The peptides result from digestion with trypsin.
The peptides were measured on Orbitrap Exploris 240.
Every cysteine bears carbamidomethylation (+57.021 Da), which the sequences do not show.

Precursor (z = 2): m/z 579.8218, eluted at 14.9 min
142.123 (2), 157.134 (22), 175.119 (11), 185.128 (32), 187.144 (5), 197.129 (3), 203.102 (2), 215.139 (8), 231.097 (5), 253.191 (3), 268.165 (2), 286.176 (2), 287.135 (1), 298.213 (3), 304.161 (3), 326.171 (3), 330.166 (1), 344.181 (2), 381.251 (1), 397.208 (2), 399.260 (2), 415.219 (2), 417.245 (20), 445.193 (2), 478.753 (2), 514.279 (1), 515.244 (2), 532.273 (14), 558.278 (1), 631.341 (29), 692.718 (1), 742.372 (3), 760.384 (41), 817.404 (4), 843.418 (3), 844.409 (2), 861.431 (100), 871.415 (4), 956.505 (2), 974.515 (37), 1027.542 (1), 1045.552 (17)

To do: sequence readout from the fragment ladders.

The neutral mass is 1157.629 Da for the 2+ precursor at m/z 579.8218.

y ions: C-terminus first, starting mass water plus a proton (19.018):
y1 175.119: +156.101 = R
y2 304.161: +129.042 = E
y3 417.245: +113.084 = L/I
y4 532.273: +115.028 = D
y5 631.341: +99.068 = V
y6 760.384: +129.043 = E
y7 861.431: +101.047 = T
y8 974.515: +113.084 = L/I
y9 1045.552: +71.037 = A
MH+ exceeds the last y ion by 113.08, corresponding to L/I

b-ion series, N-terminus onward, starting at 1.007 (a proton):
b2 185.128: +184.121 = a mass that would fit A + L/I
b3 298.213: +113.085 = L/I
b4 399.260: +101.047 = T

Peptide match LAITEVDLER; calc. mass 1157.629 Da. The ladders do not distinguish L from I.

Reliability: 0.99
Annotation: {"a2": 157.13, "y1": 175.12, "b2": 185.13, "internal-IT-CO": 187.14, "internal-IT-H2O": 197.13, "internal-TE-CO": 203.10, "internal-IT": 215.14, "internal-TE": 231.10, "internal-AIT-H2O": 268.17, "internal-AIT": 286.18, "y2-NH3": 287.14, "b3": 298.21, "y2": 304.16, "internal-ITE-H2O": 326.17, "internal-TEV": 330.17, "internal-ITE": 344.18, "b4-H2O": 381.25, "b4": 399.26, "internal-AITE": 415.22, "y3": 417.25, "internal-TEVD": 445.19, "y8-H2O 2+": 478.75, "y9-H2O 2+": 514.28, "y4-NH3": 515.24, "y4": 532.27, "y5": 631.34, "y6-H2O": 742.37, "y6": 760.38, "y7-H2O": 843.42, "y7-NH3": 844.41, "y7": 861.43, "y8-H2O": 956.51, "y8": 974.52, "y9-H2O": 1027.54, "y9": 1045.55}